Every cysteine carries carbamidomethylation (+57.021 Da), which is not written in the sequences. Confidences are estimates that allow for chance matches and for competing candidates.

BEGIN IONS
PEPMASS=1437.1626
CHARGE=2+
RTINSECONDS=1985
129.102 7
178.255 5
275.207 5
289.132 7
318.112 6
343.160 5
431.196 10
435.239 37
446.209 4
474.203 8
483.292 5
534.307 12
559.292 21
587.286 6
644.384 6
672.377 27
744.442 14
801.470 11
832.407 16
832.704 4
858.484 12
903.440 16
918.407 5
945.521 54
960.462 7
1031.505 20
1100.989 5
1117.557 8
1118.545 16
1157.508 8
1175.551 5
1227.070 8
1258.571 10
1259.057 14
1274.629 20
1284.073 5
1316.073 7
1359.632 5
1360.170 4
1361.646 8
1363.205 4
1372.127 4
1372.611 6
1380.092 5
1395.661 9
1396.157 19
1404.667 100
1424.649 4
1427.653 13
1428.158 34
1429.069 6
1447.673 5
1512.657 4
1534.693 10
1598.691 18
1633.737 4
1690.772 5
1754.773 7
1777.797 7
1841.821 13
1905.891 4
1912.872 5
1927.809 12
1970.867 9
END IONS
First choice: IKDAMICAGASGVSSCM(ox)GDSGGPLVCKK with an M+1 precursor
Confidence in the match: confident, 99%
Mods: oxidation on M17; Molecular formula: C115H198N34O41S5; Bond coverage: 22 of 27; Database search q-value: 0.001; Precursor neutral mass: 2872.311 Da (M+1 peak); Residues the ladder does not order: A4-M5, C16-M17, G18-D19, P23-L24
Fragment matches: y1-18 129.102, y2 275.207, internal CK 289.132, internal DAM 318.112, internal DAMI 431.196, y3 435.239, internal KDAM 446.209, y4 534.307, b5 559.292, a6 644.384, b6 672.377, y6 744.442, y7 801.470, b7 832.407, y8 858.484, b8 903.440, y9 945.521, b9 960.462, b10 1031.505, y22^2+ 1100.989, y11 1117.557, b11 1118.545, y23^2+ 1157.508, b12 1175.551, y25^2+ 1258.571, b13 1274.629, y26-64^2+ 1284.073, y26^2+ 1316.073, b14 1361.646, y27^2+ 1380.092, p-64^2+ 1404.667, y13 1424.649, p-18^2+ 1427.653, p-17^2+ 1428.158, y14-64 1447.673, y15-64 1534.693, y15 1598.691, y17 1754.773, y18 1841.821, y20-64 1905.891, y19 1912.872, b19 1927.809

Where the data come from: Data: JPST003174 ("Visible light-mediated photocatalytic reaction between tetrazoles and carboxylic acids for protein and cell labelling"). The proteins had been digested by trypsin. Dissociation method: HCD.